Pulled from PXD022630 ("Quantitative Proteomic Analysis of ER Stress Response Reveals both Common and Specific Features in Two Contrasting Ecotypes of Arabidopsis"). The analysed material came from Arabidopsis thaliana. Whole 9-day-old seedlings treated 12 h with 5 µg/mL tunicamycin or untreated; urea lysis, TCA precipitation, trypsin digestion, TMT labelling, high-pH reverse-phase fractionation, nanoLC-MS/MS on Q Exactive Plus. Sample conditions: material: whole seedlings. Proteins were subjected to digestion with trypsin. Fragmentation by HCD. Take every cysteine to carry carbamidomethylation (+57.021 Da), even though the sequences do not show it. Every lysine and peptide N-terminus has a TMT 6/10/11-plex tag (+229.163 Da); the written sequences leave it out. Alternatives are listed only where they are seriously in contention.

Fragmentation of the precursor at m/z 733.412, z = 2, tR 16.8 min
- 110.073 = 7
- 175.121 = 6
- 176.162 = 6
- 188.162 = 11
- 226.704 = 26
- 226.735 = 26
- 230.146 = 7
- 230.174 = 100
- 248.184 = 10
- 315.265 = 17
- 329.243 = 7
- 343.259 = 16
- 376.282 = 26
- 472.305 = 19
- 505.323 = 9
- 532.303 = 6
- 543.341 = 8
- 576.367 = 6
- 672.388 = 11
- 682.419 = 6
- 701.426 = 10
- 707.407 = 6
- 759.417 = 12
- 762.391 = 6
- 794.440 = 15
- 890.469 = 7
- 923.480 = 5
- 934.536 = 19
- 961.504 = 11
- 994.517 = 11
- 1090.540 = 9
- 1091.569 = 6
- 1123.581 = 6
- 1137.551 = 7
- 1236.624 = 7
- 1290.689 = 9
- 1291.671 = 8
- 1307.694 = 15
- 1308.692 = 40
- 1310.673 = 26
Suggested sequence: IEAESMAEK, near certain, 99%
Molecular formula: C57[13C]8H110N12[15N]2O21S; Calculated monoisotopic mass: 1464.7900 Da; Backbone bonds with an ion: 8 of 8
Explained peaks: 230.174: intact tag | 315.265: a_1 | 343.259: b_1 | 376.282: y_1 | 472.305: b_2 | 505.323: y_2 | 543.341: b_3 | 576.367: y_3 | 672.388: b_4 | 707.407: y_4 | 759.417: b_5 | 794.440: y_5 | 890.469: b_6 | 923.480: y_6 | 961.504: b_7 | 994.517: y_7 | 1090.540: b_8 | 1123.581: y_8